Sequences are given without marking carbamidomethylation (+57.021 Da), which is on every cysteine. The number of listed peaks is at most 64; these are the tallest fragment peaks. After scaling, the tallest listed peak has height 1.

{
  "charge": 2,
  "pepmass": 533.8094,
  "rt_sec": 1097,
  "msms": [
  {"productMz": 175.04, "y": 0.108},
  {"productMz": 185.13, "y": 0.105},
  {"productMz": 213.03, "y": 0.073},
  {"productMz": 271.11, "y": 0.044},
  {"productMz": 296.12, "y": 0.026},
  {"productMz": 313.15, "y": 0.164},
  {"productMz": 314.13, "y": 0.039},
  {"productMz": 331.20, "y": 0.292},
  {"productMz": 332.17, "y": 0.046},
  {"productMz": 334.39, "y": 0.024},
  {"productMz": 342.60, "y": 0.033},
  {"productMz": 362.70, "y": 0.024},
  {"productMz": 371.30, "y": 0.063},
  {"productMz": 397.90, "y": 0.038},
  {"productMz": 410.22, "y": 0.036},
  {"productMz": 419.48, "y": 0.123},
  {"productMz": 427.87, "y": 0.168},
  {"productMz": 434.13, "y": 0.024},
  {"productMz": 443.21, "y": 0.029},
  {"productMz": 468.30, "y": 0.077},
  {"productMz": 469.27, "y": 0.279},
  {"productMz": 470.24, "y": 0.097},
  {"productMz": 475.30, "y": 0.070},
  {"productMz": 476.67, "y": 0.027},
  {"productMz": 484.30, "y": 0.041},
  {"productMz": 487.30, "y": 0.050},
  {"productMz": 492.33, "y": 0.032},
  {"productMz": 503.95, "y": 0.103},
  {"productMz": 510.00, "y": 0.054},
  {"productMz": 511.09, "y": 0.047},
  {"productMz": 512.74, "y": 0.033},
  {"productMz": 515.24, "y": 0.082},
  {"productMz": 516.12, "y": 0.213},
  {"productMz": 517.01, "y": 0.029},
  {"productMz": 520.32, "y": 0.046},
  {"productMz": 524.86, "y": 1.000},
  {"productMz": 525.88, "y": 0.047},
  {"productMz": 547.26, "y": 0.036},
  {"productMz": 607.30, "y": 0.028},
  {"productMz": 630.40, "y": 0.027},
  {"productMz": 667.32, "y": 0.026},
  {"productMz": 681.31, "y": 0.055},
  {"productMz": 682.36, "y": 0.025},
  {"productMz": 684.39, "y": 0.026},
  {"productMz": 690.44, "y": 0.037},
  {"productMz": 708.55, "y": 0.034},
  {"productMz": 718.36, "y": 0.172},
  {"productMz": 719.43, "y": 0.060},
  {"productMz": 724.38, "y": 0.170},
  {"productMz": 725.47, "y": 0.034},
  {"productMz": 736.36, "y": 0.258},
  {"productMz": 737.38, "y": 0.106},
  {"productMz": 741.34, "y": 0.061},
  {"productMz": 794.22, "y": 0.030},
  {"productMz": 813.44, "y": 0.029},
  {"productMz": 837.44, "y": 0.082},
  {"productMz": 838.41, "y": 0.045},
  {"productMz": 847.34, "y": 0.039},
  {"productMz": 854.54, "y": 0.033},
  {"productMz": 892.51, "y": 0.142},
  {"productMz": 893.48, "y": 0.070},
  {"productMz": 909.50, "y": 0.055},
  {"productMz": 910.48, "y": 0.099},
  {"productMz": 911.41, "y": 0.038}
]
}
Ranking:
  VIIGHSERR | very strong
Chemical formula: C45H79N17O13; Calculated monoisotopic mass: 1065.6043 Da; Cleavages seen: 7 of 8; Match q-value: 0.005; Protein's organism: Thermaerobacillus caldiproteolyticus; Cleavage: one end was not made by the enzyme; Order taken from the database: V1-I2
Interpreted peaks:
175.04 → y1
331.20 → y2
547.26 → y4
684.39 → y5
342.60 → y5 2+
741.34 → y6
427.87 → y7 2+
213.03 → b2
520.32 → b5
607.30 → b6
736.36 → b7
892.51 → b8
313.15 → y2-H2O
443.21 → y3-NH3
667.32 → y5-NH3
724.38 → y6-NH3
837.44 → y7-NH3
718.36 → b7-H2O
185.13 → a2
492.33 → a5
524.86 → prec-H2O 2+
719.43 → b7-H2O iso1
725.47 → y6-NH3 iso1
737.38 → b7 iso1
838.41 → y7-NH3 iso1
893.48 → b8 iso1

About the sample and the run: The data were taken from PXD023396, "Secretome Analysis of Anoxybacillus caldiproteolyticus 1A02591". Sample from Thermaerobacillus caldiproteolyticus. Proteins were cut into peptides with trypsin. Measured on LTQ Orbitrap Elite (CID). Low-resolution MS/MS; allow 0.5 m/z on fragment masses.